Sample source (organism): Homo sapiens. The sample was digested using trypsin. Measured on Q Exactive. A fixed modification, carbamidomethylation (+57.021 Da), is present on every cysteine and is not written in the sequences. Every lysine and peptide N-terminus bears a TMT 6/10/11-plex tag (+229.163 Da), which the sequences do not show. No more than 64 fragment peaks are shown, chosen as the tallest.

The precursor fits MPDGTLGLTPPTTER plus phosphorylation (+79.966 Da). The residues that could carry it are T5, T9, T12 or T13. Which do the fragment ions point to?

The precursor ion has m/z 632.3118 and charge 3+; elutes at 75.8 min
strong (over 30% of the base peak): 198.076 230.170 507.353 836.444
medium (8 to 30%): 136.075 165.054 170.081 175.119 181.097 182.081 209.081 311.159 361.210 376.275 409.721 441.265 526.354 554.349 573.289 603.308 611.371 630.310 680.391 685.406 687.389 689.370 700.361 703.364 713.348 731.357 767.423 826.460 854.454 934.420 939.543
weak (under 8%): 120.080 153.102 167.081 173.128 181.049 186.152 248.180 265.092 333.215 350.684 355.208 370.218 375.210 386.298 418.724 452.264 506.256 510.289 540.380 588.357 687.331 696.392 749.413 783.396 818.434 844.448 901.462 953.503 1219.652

With the modification on T9 there is a fit to y(6)^2 at 350.684, y(5) at 603.308 and y(6) at 700.361; with it on T12 there is not. Compatible with b(5) at 731.357, b(6) at 844.448 and b(7) at 901.462: T9. Not compatible: T5. On the basis of y(6)^2 at 350.684, y(5) at 603.308 and y(6) at 700.361, the site that fits is T9, not T13. The location is T9: MPDGTLGLT(+79.97)PPTTER.

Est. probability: 99%
Fragment annotation:
  175.119 y(1) +R
  506.256 y(4) +TTE
  603.308 y(5) +P
  700.361 y(6) +P
  350.684 y(6)^2
  361.210 b(1) +M
  573.289 b(3) +PD
  630.310 b(4) +G
  731.357 b(5) +T
  844.448 b(6) +L
  901.462 b(7) +G
  783.396 y(7)-H3PO4
  953.503 y(9)-H3PO4
  713.348 b(5)-H2O
  333.215 a(1)
  703.364 a(5)
  230.170 cleaved tag